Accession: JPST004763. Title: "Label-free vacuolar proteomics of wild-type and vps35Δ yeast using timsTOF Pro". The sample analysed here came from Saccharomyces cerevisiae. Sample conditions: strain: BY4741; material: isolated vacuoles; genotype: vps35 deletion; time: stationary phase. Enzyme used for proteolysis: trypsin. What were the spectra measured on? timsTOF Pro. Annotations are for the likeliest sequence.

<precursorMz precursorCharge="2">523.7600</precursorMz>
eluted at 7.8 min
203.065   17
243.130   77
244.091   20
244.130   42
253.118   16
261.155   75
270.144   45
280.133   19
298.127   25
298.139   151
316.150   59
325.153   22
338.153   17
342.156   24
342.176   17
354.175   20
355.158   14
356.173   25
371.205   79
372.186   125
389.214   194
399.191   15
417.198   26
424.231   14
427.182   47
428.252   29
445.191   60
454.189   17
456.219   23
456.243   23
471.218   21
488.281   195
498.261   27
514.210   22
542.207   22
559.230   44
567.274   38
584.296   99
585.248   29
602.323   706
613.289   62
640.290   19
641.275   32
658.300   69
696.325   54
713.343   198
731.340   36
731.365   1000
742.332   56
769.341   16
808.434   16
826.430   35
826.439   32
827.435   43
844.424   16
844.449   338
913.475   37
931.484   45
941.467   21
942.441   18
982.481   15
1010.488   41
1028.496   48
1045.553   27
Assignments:
261.155 y2 +NK
389.214 y3 +Q
488.281 y4 +V
602.323 y5 +N
731.365 y6 +E
844.449 y7 +L
931.484 y8 +S
203.065 b2 +DS
316.150 b3 +L
445.191 b4 +E
559.230 b5 +N
658.300 b6 +V
244.130 y2-NH3
371.205 y3-H2O
372.186 y3-NH3
826.439 y7-H2O
913.475 y8-H2O
298.139 b3-H2O
427.182 b4-H2O
542.207 b5-NH3
640.290 b6-H2O
641.275 b6-NH3
417.198 a4
244.091 EN internal
342.176 NVQ internal
456.219 NVQN internal
456.243 LENV internal
471.218 ENVQ internal
Sequence: DSLENVQNK [very high]
Precursor mass error: +1.4 ppm
Share of listed intensity explained: 73%
Bond coverage: 7 of 8
Source protein: GTP-binding protein RHO3 (RHO3, Q00245)
Location: 101-109
Organism: Saccharomyces cerevisiae
Precursor neutral mass: 1045.505 Da